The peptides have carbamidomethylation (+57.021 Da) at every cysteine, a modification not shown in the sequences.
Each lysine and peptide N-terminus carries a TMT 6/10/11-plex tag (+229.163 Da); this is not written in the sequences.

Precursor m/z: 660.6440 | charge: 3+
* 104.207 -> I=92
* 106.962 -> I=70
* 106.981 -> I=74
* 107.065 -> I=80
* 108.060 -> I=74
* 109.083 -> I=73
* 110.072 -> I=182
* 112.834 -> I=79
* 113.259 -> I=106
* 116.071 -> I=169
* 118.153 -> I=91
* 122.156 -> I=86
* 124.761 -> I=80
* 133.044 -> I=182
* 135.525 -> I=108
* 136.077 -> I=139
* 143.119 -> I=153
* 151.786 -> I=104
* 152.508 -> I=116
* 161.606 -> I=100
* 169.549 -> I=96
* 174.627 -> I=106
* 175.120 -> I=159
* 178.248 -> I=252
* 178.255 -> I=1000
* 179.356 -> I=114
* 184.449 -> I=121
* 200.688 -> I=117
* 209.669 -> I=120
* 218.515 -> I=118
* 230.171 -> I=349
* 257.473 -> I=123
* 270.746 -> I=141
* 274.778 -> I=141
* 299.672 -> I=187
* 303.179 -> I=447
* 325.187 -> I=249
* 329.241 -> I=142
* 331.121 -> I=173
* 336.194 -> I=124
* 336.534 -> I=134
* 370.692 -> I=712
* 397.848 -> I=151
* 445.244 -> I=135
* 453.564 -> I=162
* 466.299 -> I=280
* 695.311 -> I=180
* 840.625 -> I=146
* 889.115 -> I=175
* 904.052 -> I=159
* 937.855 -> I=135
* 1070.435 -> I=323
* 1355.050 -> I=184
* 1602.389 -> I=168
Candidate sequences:
#1 VHCNAVNCTYNDQR (near certain)
Mods: only the fixed ones | Molecular formula: C77[13C]4H127N26[15N]O27S2 | Mass error: +8.1 ppm | Intensity explained: 33% | Protein match: DUF1540 domain-containing protein (Dhaf_2953, B8FYQ3) | Species: Desulfitobacterium hafniense | Observed mass: 1978.910 Da | Residues the ladder does not order: C3-N4, A5-V6, N7-T9, Y10-D12
Labelled peaks: 175.120 is y1 | 303.179 is y2 | 695.311 is y5 | 1070.435 is y8 | 329.241 is b1 | 466.299 is b2 | 370.692 is b4++ | 110.072 is immonium H | 133.044 is immonium C(cam) | 136.077 is immonium Y | 230.171 is cleaved tag

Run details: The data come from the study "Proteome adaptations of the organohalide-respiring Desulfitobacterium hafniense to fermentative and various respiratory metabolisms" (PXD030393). Sample from Desulfitobacterium hafniense DCB-2. Conditions of this sample: strain: DCB-2; material: cells; extract: OFF-Gel peptide fraction; fraction: 09. The peptides come from proteins digested with trypsin. MS/MS on Orbitrap Fusion Lumos, fragmentation by HCD.